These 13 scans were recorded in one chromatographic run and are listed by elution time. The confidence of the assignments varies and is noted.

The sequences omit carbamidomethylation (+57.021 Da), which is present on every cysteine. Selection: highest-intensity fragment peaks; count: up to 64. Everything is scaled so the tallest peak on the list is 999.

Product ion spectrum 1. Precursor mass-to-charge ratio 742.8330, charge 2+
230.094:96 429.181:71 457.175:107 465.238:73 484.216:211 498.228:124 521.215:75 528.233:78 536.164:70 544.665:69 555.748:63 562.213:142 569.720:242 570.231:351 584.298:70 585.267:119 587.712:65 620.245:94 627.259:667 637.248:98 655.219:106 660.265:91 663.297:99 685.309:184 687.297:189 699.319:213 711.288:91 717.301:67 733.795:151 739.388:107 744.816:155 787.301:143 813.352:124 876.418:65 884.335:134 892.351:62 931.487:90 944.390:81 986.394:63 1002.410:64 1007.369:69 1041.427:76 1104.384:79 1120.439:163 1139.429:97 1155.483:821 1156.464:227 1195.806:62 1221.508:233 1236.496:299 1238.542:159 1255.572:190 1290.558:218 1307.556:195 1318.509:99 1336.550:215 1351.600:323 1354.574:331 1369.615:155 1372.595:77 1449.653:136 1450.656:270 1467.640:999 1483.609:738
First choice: LTPGNTNTNNNNNP (confidence 0.80)
Peak assignments:
- 465.24: b5-18
- 484.22: internal PGNTN
- 584.30: b6
- 585.27: internal PGNTNT
- 884.34: y8-17
- 1002.41: y9
- 1155.48: y11-18
- 1156.46: y11-17
- 1238.54: b12-17
- 1255.57: b12
- 1351.60: b13-18
- 1354.57: y13-17
- 1369.62: b13

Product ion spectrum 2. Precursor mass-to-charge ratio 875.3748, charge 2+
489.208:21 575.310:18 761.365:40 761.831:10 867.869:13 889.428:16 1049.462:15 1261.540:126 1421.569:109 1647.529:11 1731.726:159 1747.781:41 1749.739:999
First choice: QTVCPDCQGEGETIR (confidence 0.90)
Share of listed intensity explained: 85%
Source protein: Uncharacterized protein (PDIGIT_LOCUS2199, A0A9W4U3C0)
Peak assignments:
- 489.21: b4
- 575.31: y5
- 761.37: y7
- 889.43: y8
- 1049.46: y9
- 1261.54: y11
- 1421.57: y12
- 1749.74: p

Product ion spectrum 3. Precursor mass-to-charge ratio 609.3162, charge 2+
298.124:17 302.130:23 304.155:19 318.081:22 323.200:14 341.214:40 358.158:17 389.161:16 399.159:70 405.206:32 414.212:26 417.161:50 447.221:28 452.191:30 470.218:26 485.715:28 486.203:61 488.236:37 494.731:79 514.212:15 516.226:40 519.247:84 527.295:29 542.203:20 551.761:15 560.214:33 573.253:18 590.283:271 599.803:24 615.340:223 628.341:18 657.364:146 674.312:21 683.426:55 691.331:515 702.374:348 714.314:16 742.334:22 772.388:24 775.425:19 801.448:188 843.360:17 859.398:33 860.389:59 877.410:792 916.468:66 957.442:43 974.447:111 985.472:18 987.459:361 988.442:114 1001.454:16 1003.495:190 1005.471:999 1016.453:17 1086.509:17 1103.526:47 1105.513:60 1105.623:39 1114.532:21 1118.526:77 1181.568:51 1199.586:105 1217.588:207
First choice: IVQWTANTER (confidence 0.99)
Share of listed intensity explained: 56%
Source protein: inositol-3-phosphate synthase (PDIGIT_LOCUS14147, A0A9W4USD0)
Peak assignments:
- 304.16: y2
- 323.20: b3-18
- 341.21: b3
- 405.21: y3
- 414.21: internal VQW
- 494.73: y8-17^2+
- 519.25: y4
- 527.30: b4
- 573.25: y5-17
- 590.28: y5
- 628.34: b5
- 674.31: y6-17
- 691.33: y6
- 859.40: y7-18
- 860.39: y7-17
- 877.41: y7
- 987.46: y8-18
- 988.44: y8-17
- 1005.47: y8

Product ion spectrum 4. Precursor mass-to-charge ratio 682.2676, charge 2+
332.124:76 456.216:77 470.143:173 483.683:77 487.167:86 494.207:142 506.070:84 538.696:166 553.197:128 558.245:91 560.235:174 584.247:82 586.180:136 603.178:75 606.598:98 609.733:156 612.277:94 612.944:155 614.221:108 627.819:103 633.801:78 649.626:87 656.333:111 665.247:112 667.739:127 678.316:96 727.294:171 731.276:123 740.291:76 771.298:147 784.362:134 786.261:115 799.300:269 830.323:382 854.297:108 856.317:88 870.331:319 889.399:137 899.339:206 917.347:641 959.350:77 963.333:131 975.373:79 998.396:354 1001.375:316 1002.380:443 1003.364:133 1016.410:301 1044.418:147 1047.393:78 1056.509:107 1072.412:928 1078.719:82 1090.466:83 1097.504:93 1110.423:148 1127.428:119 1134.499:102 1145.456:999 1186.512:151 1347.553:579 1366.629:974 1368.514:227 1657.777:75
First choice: MDTHENAAMAIC (confidence 0.99)
Share of listed intensity explained: 18%
Source protein: RRM domain-containing protein (PDIGIT_LOCUS5729, A0A9W4UC89)
Peak assignments:
- 494.21: y4
- 584.25: b11-18^2+
- 614.22: b5
- 799.30: b7
- 870.33: b8
- 1001.38: b9
- 1044.42: a10
- 1072.41: b10

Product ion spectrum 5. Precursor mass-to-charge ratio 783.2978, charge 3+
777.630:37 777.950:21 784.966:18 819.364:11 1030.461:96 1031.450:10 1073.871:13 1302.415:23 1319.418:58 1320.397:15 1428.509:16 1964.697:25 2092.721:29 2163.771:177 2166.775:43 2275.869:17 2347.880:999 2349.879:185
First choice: ALAEENEYDTEPNDEGEIEK, carrying an iron(III) ion in place of three protons (+52.911 Da) at an undetermined site (confidence 0.40)
Peak assignments:
- 777.63: p-17^3+
- 819.36: y7
- 1030.46: y9
- 1073.87: y18-17^2+
- 1428.51: y12
- 2092.72: y17
- 2163.77: y18
- 2347.88: p

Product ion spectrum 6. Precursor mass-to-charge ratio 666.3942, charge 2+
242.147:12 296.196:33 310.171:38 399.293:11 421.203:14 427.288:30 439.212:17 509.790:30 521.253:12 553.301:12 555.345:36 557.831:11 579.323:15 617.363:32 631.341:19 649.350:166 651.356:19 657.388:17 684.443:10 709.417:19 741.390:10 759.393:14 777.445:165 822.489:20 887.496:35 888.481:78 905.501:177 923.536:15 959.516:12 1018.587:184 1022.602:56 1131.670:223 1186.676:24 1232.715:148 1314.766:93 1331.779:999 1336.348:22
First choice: VTILQKPLEYK (confidence 0.99)
Share of listed intensity explained: 85%
Source protein: 40S ribosomal protein S18 (PDIGIT_LOCUS9665, A0A9W4XWT8)
Peak assignments:
- 242.15: internal LQ
- 296.20: b3-18
- 310.17: y2
- 399.29: a4
- 421.20: y3-18
- 427.29: b4
- 439.21: y3
- 555.35: b5
- 631.34: y5-18
- 649.35: y5
- 657.39: p-18^2+
- 777.45: y6
- 887.50: y7-18
- 888.48: y7-17
- 905.50: y7
- 1018.59: y8
- 1131.67: y9
- 1232.72: y10
- 1331.78: p

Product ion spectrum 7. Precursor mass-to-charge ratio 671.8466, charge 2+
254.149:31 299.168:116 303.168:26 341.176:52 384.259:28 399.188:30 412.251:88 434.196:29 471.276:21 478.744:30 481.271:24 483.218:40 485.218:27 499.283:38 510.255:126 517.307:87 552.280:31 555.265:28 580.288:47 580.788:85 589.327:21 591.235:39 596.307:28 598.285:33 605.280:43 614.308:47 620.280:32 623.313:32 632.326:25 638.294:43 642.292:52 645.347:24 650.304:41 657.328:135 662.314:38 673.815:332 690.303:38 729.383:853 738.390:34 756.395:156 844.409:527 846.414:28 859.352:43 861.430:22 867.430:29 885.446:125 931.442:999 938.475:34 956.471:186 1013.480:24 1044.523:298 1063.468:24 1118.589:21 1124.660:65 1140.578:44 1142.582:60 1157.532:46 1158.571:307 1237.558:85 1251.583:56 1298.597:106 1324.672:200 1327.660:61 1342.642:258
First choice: AINLSDPDTLQR (confidence 0.99)
Share of listed intensity explained: 52%
Source protein: Eukaryotic translation initiation factor 3 subunit A (TIF32, A0A9W4UKF9)
Peak assignments:
- 299.17: b3
- 384.26: a4
- 412.25: b4
- 481.27: b5-18
- 499.28: b5
- 517.31: y4
- 596.31: b6-18
- 614.31: b6
- 632.33: y5
- 729.38: y6
- 844.41: y7
- 931.44: y8
- 1044.52: y9
- 1158.57: y10

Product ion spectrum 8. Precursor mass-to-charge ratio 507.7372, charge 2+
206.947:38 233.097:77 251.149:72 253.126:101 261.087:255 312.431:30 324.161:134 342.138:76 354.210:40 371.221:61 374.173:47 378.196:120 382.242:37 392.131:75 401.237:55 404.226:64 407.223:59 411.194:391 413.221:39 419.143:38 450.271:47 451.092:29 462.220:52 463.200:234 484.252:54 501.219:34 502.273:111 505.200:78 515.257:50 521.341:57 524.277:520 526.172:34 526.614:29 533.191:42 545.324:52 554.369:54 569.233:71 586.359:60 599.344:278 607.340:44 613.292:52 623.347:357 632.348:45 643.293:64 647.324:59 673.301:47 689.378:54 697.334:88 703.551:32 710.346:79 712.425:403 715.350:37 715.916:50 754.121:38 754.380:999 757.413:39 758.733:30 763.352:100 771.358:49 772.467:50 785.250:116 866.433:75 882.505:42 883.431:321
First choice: MEMVISAPH (confidence 0.99)
Share of listed intensity explained: 47%
Source protein: Pyruvate carboxylase (PDIGIT_LOCUS14674, A0A9W4UVI6)
Peak assignments:
- 233.10: a2
- 253.13: y2
- 261.09: b2
- 324.16: y3
- 392.13: b3
- 411.19: y4
- 524.28: y5
- 623.35: y6
- 673.30: b6-18
- 754.38: y7
- 883.43: y8

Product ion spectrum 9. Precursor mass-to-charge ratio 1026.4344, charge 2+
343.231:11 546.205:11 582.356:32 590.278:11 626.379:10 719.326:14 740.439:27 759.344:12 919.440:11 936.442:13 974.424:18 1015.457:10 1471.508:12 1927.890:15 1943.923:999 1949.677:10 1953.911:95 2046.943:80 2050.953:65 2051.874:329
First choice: DTAEEGSDS(ph)GAQEIAPAPVK (confidence 0.25); alternatively DTAEEGS(ph)DSGAQEIAPAPVK (confidence 0.25)
Peak assignments, assuming the first:
- 343.23: y3
- 546.21: b5
- 582.36: y6
- 2051.87: p

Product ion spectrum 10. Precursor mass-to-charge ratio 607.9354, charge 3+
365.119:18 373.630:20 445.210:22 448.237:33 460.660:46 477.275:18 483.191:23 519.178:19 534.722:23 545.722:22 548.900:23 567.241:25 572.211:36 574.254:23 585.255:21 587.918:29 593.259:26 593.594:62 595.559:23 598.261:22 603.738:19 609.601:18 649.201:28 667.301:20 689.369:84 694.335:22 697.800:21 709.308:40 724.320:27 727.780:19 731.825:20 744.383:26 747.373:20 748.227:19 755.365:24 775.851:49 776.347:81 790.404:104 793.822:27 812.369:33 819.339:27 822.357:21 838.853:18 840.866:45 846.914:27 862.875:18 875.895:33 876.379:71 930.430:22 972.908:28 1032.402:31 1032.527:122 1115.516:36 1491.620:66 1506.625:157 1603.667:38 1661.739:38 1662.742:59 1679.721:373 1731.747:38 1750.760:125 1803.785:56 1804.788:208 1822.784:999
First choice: AAESIQHELTLENWK, carrying an iron(III) ion in place of three protons (+52.911 Da) at an undetermined site (confidence 0.30)
Peak assignments:
- 534.72: y8-17^2+
- 689.37: y5
- 775.85: y12^2+
- 776.35: y12^2+ M+1
- 790.40: y6
- 875.90: y14^2+
- 1032.40: b9
- 1661.74: y13-18
- 1662.74: y13-18 M+1
- 1679.72: y13
- 1750.76: y14

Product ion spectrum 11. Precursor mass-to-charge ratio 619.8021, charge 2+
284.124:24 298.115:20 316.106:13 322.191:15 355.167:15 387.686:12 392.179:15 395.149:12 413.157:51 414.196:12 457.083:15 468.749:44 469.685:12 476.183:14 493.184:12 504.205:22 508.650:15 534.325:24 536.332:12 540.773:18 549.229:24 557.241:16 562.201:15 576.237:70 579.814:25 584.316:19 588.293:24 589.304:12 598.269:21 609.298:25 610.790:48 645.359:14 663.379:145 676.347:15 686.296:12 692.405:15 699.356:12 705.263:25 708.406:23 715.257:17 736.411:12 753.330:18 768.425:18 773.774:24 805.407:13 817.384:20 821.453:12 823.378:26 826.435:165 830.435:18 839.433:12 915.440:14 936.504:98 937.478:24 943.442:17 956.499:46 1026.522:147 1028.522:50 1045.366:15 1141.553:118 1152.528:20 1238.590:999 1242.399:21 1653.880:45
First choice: PDAEYEVIFR (confidence 0.99)
Share of listed intensity explained: 28%
Source protein: Mitochondrial aspartate-glutamate transporter AGC1 (PDIGIT_LOCUS9158, A0A9W4UGH8)
Peak assignments:
- 284.12: b3
- 322.19: y2
- 392.18: internal YEV
- 395.15: b4-18
- 576.24: b5
- 610.79: p-18^2+
- 645.36: y5-18
- 663.38: y5
- 705.26: b6
- 826.44: y6
- 937.48: y7-18
- 1026.52: y8
- 1141.55: y9

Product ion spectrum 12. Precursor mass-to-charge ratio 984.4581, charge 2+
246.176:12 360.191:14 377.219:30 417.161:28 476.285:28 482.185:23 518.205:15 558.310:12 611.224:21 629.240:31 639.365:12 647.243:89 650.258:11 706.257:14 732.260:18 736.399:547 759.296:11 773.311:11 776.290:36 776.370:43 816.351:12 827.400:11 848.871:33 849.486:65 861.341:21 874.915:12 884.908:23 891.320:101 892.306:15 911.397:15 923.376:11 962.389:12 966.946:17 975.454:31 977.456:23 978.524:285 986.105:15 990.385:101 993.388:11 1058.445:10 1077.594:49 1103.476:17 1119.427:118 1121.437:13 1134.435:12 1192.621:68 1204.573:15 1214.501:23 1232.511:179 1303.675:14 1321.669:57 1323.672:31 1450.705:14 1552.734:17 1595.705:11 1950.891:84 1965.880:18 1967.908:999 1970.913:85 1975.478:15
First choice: AEDTTEEDVEIPYVMVK (confidence 0.99)
Share of listed intensity explained: 81%
Source protein: Ubiquitin-activating enzyme E1 1 (PDIGIT_LOCUS1867, A0A9W4U4U1)
Peak assignments:
- 246.18: y2
- 360.19: y3-17
- 377.22: y3
- 417.16: b4
- 476.29: y4
- 518.21: b5
- 629.24: b6-18
- 647.24: b6
- 736.40: y6
- 776.29: b7
- 776.37: y13^2+
- 849.49: y7
- 891.32: b8
- 962.39: a9
- 975.45: p-18^2+
- 978.52: y8
- 990.39: b9
- 1077.59: y9
- 1119.43: b10
- 1192.62: y10
- 1214.50: b11-18
- 1232.51: b11
- 1321.67: y11
- 1450.71: y12
- 1967.91: p

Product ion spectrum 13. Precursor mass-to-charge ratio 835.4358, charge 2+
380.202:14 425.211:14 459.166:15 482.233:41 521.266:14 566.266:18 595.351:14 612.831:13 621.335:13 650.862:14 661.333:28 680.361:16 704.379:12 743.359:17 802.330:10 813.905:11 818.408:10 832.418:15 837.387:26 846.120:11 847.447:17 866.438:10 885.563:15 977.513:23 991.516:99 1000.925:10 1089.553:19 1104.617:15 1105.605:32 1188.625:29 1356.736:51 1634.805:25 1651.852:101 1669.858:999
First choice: EWLHLPAEIVPQTH (confidence 0.85)
Share of listed intensity explained: 73%
Source protein: Plectin/eS10 N-terminal domain-containing protein (PDIGIT_LOCUS1496, A0A9W4XQ23)
Peak assignments:
- 482.23: y4
- 566.27: b4
- 612.83: y11-17^2+
- 621.34: y11^2+
- 661.33: b5-18
- 847.45: b7
- 991.52: y9
- 1089.55: b9
- 1104.62: y10
- 1188.63: b10
- 1669.86: p

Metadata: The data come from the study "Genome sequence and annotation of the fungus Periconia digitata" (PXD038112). organism=Periconia digitata. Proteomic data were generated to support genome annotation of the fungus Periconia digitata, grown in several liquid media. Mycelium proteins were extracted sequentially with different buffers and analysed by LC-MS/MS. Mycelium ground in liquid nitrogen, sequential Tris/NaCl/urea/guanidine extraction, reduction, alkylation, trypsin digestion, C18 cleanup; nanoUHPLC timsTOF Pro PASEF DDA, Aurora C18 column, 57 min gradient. Protein digestion was performed with trypsin. Instrument | timsTOF Pro.